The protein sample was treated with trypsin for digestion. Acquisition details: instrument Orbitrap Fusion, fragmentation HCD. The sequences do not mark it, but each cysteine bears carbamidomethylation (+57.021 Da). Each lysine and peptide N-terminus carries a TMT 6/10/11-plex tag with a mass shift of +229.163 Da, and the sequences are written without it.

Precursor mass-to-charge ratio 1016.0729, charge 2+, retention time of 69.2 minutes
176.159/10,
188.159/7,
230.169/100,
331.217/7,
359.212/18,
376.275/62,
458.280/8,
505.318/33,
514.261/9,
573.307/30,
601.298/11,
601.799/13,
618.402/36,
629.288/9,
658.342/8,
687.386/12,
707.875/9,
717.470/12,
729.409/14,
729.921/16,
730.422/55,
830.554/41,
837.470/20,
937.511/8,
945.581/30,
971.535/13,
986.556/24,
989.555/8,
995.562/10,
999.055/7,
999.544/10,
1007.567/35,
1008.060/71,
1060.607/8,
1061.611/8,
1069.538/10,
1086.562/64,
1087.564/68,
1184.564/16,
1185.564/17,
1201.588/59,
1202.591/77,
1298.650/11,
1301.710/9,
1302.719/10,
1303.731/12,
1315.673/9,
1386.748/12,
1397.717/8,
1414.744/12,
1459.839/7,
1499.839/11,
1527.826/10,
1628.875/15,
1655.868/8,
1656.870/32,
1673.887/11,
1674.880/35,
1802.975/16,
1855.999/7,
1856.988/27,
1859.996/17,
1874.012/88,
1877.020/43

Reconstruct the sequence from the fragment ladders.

Neutral mass 2030.131 Da (precursor m/z 1016.0729, 2+).

From a start of water plus a proton (19.018), the y ions read from the C-terminal end:
y1 376.275: +357.257 = K(+229.16)
y2 505.318: +129.043 = E
y3 618.402: +113.084 = L/I
y4 717.470: +99.068 = V
y5 830.554: +113.084 = L/I
y6 945.581: +115.027 = D
y7 1060.607: +115.026 = D
Delta (MH+ - last y): 970.53 = an unassigned stretch

b ladder, starting at 1.007 for a proton, read from the N-terminus:
b1 359.212: +358.205 = E with the terminal +229.16
b2 458.280: +99.068 = V
b3 573.307: +115.027 = D
b4 729.409: +156.102 = R
b6 971.535: +242.126 = possibly E + L/I (order not shown)
b7 1086.562: +115.027 = D
b8 1201.588: +115.026 = D
b 1655.868: +454.280 = an unassigned stretch
Delta mass, final b ion to full peptide (MH+ minus water): 357.26 = K(+229.16)

Combined: EVDR(242.126 Da)DDLVLEK. These steps give only the mass of each gap. Leu and Ile weigh the same, so both are written L.

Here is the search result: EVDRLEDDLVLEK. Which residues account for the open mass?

- LE: calculated 242.127, observed 242.126
The whole peptide comes to 2030.130 Da, against 2030.131 measured.

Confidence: 99%
Matched peaks:
376.275  y1 +K
505.318  y2 +E
618.402  y3 +L
717.470  y4 +V
830.554  y5 +L
945.581  y6 +D
1060.607  y7 +D
729.921  y10^2 +RLE
359.212  b1 +E
458.280  b2 +V
573.307  b3 +D
729.409  b4 +R
971.535  b6 +LE
1086.562  b7 +D
1201.588  b8 +D
601.298  b8^2
1655.868  b12
1069.538  b7-17
1184.564  b8-17
331.217  a1
1007.567  p-17^2
514.261  DRLE internal
230.169  tag ion
601.799  b8^2 isotope
1008.060  p-17^2 isotope
1061.611  y7 isotope
1087.564  b7 isotope
1185.564  b8-17 isotope
1202.591  b8 isotope